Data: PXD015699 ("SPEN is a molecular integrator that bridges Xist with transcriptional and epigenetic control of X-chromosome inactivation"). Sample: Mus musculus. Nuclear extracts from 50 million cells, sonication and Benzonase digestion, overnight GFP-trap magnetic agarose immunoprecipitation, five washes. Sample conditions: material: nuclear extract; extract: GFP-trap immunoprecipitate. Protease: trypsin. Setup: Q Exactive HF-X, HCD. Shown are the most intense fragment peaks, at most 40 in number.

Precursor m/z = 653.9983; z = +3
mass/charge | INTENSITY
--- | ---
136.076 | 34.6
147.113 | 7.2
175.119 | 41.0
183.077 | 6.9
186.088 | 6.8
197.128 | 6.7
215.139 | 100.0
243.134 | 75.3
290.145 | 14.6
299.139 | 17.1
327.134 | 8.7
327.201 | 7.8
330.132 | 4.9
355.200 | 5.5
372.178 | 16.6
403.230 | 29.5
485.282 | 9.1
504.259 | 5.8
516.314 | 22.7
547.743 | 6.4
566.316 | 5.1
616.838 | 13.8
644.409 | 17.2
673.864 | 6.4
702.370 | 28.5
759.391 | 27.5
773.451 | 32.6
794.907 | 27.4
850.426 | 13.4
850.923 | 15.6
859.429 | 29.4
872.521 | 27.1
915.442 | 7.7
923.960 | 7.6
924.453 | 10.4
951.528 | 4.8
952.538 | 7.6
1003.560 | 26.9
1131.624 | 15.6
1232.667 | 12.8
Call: LEEANGNTQMVEKIIDR
Probability correct: 99%
Next best: none
Formula: C81H138N24O30S | Calculated mass: 1958.9731 Da | Precursor error: -0.0 ppm | Bonds covered: 16 of 16 | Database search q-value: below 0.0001 | Protein: Pre-mRNA-processing factor 6 (Prpf6, Q91YR7) | Residues: 473-489 | Species: Mus musculus | Order taken from the database: none
Ion assignments:
175.119	y_1
186.088	int AN
215.139	a_2
243.134	b_2
290.145	y_2
330.132	int EEA
372.178	b_3
403.230	y_3
516.314	y_4
566.316	y_9++
616.838	y_10++
644.409	y_5
673.864	y_11++
702.370	y_12++
759.391	y_13++
773.451	y_6
794.907	y_14++
850.426	y_15-H2O++
850.923	y_15-NH3++
859.429	y_15++
872.521	y_7
915.442	y_16-NH3++
923.960	y_16++
1003.560	y_8
1131.624	y_9
1232.667	y_10